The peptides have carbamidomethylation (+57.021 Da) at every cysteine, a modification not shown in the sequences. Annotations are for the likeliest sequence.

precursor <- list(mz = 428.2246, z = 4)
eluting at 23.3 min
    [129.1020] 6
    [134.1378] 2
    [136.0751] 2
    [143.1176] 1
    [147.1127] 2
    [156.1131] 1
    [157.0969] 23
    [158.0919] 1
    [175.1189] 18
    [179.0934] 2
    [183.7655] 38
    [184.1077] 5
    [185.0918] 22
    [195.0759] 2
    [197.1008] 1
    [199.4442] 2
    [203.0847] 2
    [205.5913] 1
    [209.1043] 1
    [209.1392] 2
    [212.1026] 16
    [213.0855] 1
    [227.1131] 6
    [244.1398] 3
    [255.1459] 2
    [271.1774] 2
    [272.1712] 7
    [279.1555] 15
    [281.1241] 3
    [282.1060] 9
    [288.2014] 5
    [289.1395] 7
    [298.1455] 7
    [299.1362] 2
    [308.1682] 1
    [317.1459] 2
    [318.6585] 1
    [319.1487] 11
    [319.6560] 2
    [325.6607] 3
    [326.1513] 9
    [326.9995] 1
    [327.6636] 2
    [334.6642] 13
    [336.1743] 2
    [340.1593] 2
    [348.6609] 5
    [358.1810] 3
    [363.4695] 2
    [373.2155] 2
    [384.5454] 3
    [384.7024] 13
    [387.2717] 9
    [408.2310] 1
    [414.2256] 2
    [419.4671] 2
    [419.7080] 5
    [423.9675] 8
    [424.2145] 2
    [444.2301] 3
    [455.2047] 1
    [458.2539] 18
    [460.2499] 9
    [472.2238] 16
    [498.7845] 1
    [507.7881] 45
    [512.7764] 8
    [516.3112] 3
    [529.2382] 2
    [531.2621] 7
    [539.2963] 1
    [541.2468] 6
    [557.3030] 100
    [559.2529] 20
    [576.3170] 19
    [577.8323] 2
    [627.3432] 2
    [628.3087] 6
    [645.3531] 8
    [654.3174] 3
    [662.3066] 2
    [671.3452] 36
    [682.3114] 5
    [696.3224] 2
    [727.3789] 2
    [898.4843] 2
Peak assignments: 175.1189 = y_1 +R, 288.2014 = y_2 +I, 387.2717 = y_3 +V, 516.3112 = y_4 +E, 645.3531 = y_5 +E, 458.2539 = y_7++ +NR, 507.7881 = y_8++ +V, 576.3170 = y_9++ +H, 384.5454 = y_9+++, 244.1398 = b_2 +SR, 358.1810 = b_3 +N, 472.2238 = b_4 +N, 559.2529 = b_5 +S, 696.3224 = b_6 +H, 348.6609 = b_6++, 662.3066 = b_11++, 158.0919 = y_1-NH3, 271.1774 = y_2-NH3, 627.3432 = y_5-H2O, 498.7845 = y_8-H2O++, 227.1131 = b_2-NH3, 455.2047 = b_4-NH3, 541.2468 = b_5-H2O, 444.2301 = a_4, 531.2621 = a_5, 423.9675 = p-NH3++++, 529.2382 = int. NREE, 424.2145 = p-NH3++++ iso1
Shortlist:
1. SRNNSHVNREEVIR (99%)
Molecular formula: C68H116N28O24 | Calculated mass: 1708.8717 Da | Error: -1.4 ppm | Cleavages seen: 11 of 13 | Taxon: Homo sapiens
Likely also present: SPNPSTPR, charge 2, m/z 428.22; its peaks: 185.0918 = b_2, 272.1712 = y_2, 299.1362 = b_3, 373.2155 = y_3, 460.2499 = y_4, 557.3030 = y_5, 671.3452 = y_6

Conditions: The biological material was derived from Homo sapiens. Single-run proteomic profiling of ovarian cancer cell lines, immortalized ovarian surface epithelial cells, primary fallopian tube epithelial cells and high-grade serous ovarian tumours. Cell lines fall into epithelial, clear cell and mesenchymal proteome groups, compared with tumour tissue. Sample conditions: material: high-grade serous ovarian tumour tissue; clinical group: high-grade serous ovarian cancer. The proteins had been digested by trypsin. MS2 fragmentation method: HCD.